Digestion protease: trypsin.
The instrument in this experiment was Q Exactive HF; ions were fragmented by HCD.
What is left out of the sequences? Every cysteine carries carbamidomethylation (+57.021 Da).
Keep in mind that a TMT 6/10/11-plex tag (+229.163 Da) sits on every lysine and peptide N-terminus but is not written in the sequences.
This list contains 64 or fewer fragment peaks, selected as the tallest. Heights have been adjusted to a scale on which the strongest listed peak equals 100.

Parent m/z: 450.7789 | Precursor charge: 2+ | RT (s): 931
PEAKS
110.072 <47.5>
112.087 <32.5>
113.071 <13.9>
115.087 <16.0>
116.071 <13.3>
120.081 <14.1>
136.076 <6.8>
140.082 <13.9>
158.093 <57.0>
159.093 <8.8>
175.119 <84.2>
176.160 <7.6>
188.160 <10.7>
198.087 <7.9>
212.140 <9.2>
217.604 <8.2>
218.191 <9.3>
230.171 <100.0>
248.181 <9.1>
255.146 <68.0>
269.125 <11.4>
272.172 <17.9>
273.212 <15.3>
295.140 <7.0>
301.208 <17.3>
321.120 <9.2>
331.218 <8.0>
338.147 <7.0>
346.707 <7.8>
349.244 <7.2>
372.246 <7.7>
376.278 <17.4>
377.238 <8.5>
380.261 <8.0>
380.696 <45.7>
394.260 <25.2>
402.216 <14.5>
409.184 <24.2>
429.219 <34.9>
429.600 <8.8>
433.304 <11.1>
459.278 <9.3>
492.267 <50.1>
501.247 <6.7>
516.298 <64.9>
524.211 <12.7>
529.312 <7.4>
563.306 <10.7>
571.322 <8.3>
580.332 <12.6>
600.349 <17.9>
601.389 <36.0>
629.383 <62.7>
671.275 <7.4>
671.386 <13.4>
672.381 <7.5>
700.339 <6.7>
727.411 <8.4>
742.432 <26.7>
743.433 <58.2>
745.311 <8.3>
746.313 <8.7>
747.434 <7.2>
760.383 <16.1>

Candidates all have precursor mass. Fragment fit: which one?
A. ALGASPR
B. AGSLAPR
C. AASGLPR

C fits best. Matched b and y ions stand at 5 for A, 5 for B and 9 for C.

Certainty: 99%
Annotated peaks: imm. R-NH3 112.087, y1-NH3 158.093, y1 175.119, whole tag 230.171, y2-NH3 255.146, y2 272.172, a1 273.212, b1 301.208, b2 372.246, b3 459.278, b4 516.298, y5 529.312, y6 600.349, a5 601.389, b5 629.383